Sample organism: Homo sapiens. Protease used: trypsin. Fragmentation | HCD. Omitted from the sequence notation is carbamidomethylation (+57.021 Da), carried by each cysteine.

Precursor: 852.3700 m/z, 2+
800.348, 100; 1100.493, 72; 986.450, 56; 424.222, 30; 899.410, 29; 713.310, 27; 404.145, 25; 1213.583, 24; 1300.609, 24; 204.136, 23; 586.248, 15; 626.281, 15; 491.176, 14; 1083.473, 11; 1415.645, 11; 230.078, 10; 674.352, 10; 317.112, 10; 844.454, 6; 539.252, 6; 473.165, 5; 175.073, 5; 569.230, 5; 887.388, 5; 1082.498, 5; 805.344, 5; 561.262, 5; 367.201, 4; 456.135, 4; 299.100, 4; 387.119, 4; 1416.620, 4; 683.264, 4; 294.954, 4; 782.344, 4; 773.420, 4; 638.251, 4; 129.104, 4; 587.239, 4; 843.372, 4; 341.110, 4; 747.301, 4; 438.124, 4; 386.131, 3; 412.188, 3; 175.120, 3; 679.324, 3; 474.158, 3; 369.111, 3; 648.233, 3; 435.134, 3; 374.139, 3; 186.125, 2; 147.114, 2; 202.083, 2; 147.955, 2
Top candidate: SSNDSLNSVSSSDGYGK (99%)
Modified residues: none
Molecular formula: C67H106N20O32
Calculated mass: 1702.7282 Da
Precursor error: -1.6 ppm
From protein: Adenomatous polyposis coli protein (APC, P25054)
Organism: Homo sapiens
Precursor neutral mass: 1702.725 Da
Residues whose order the peaks leave open: none
Ions assigned: 147.11 (y1+), 204.14 (y2+), 367.20 (y3+), 424.22 (y4+), 539.25 (y5+), 626.28 (y6+), 713.31 (y7+), 800.35 (y8+), 899.41 (y9+), 986.45 (y10+), 1100.49 (y11+), 1213.58 (y12+), 1300.61 (y13+), 1415.65 (y14+), 175.07 (b2+), 404.15 (b4+), 491.18 (b5+), 805.34 (b8+), 129.10 (y1-H2O+), 186.13 (y2-H2O+), 782.34 (y8-H2O+), 1082.50 (y11-H2O+), 1083.47 (y11-NH3+), 386.13 (b4-H2O+), 387.12 (b4-NH3+), 473.17 (b5-H2O+), 586.25 (b6-H2O+), 587.24 (b6-NH3+), 887.39 (b9-NH3+), 843.37 (precursor-H2O++), 202.08 (SN internal), 230.08 (ND internal), 299.10 (SND-H2O internal), 317.11 (SND internal)